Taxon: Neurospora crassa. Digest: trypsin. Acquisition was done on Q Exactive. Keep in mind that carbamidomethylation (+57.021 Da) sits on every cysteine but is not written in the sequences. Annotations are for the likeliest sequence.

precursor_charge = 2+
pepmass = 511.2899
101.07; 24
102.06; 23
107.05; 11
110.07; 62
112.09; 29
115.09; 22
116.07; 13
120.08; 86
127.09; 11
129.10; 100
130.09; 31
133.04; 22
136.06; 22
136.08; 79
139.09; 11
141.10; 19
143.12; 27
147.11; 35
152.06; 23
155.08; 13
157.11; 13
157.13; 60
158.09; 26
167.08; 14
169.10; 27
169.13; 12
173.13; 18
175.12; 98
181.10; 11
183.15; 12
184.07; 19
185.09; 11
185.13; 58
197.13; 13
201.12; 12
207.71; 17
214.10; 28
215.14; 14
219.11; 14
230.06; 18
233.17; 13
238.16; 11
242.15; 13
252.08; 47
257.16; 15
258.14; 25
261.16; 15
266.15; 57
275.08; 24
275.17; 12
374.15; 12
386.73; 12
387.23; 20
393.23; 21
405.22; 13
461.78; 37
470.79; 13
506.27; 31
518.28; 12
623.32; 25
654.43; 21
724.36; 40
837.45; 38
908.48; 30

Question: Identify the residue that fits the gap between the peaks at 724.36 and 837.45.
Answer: The distance between the peaks is 113.09, which fits the residue mass of leucine or isoleucine (L/I), 113.08.

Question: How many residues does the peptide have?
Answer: It contains 9 residues.

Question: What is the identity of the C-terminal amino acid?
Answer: Arginine, R.

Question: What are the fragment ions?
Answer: 175.12 is y1 +R | 393.23 is y3 +AF | 623.32 is y5 +TE | 724.36 is y6 +T | 837.45 is y7 +L | 908.48 is y8 +A | 185.13 is b2 +IA | 158.09 is y1-NH3 | 157.13 is a2 | 102.06 is imm. E | 112.09 is imm. R-NH3 | 120.08 is imm. F

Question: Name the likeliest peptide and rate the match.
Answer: IALTTEAFR (99%)